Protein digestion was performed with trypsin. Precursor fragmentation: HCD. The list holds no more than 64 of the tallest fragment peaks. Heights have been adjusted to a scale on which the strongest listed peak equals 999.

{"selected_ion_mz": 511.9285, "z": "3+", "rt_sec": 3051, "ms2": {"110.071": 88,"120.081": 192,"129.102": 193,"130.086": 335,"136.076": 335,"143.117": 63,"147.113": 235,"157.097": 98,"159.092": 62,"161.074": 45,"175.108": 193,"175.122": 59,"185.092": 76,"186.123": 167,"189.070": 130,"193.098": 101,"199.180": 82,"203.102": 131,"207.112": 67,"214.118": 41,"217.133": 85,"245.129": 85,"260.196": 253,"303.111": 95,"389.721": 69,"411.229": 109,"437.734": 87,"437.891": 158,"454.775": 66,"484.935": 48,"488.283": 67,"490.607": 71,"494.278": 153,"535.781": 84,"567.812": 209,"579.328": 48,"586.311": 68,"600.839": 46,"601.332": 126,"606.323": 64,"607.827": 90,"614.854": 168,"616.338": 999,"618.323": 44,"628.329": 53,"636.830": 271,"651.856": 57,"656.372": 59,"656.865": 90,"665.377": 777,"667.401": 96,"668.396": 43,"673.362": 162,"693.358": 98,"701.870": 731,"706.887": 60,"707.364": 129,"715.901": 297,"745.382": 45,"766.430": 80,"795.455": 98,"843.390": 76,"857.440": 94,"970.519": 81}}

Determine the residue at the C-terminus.
Arginine (R)

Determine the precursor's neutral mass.
1532.764 Da [(m/z − 1.00728) × 3].

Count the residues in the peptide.
Peptide length = 12 residues.

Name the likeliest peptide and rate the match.
MGNPFLTQWQRR
Estimated probability: 0.99

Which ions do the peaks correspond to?
* 120.081 = immonium F
* 159.092 = immonium W
* 161.074 = a2
* 175.122 = y1
* 189.070 = b2
* 303.111 = b3
* 411.229 = y9+++
* 437.734 = y6++
* 494.278 = y7++
* 567.812 = y8++
* 607.827 = y9-NH3++
* 616.338 = y9++
* 628.329 = y4-NH3
* 673.362 = y10++
* 693.358 = y11-NH3++
* 701.870 = y11++
* 857.440 = y6-NH3
* 970.519 = y7-NH3